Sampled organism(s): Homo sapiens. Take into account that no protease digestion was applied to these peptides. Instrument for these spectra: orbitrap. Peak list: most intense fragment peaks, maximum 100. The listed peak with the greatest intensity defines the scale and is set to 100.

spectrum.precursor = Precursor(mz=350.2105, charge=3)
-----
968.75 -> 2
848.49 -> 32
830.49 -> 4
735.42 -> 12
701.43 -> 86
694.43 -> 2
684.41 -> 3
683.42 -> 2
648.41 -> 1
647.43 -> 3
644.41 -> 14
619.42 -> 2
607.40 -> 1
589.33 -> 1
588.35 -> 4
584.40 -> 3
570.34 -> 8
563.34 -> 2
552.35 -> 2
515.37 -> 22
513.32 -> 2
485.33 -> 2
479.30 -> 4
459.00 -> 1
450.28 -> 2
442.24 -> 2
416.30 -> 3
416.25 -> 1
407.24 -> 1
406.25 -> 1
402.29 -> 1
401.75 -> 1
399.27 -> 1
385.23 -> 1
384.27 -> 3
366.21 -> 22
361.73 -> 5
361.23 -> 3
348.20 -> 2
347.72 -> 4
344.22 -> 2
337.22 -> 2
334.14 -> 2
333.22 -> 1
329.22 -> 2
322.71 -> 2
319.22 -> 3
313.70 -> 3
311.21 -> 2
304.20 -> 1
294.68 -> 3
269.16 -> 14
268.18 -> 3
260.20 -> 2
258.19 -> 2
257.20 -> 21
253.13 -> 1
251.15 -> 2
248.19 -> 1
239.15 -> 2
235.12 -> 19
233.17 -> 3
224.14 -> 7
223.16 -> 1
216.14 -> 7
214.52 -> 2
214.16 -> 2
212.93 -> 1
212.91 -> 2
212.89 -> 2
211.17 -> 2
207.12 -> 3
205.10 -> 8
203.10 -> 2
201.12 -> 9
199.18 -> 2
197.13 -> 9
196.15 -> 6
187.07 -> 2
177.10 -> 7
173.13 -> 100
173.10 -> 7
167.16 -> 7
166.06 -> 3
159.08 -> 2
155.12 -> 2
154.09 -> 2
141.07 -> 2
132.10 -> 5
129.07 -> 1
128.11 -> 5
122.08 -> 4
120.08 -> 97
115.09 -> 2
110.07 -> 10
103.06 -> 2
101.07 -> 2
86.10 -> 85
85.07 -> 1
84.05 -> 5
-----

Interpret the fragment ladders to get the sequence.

The precursor, m/z 350.2105 with charge state 3+, has neutral mass 1047.610 Da.

Start at 19.018 (water plus a proton) and follow the y series from the C-terminus:
y1 132.10: +113.08 = L/I
y2 260.20: +128.10 = K
y3 416.30: +156.10 = R
y4 515.37: +99.07 = V
y5 644.41: +129.04 = E
y6 701.43: +57.02 = G
Beyond the last y ion, up to the whole peptide (MH+): 347.19 = a gap that this step does not resolve

These steps get as far as {347.19}GEVRKL, leaving the gaps open. I and L are not distinguished.

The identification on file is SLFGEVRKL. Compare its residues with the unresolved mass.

The gap of 347.19 is SLF, calculated 347.185.
Its calculated mass is 1047.608 Da, and the precursor gives 1047.610.

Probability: 99%
Fragment annotation:
- 132.10: y1
- 260.20: y2
- 416.30: y3
- 515.37: y4
- 258.19: y4^2
- 644.41: y5
- 322.71: y5^2
- 701.43: y6
- 201.12: b2
- 399.27: y3-NH3
- 313.70: y5-H2O^2
- 683.42: y6-H2O
- 684.41: y6-NH3
- 830.49: y7-H2O
- 173.13: a2
- 159.08: GE-CO internal
- 177.10: FG-CO internal
- 187.07: GE internal
- 205.10: FG internal
- 334.14: FGE internal
- 384.27: VRK internal
- 442.24: GEVR internal
- 513.32: EVRK internal
- 84.05: immonium E-H2O
- 86.10: immonium L/I
- 120.08: immonium F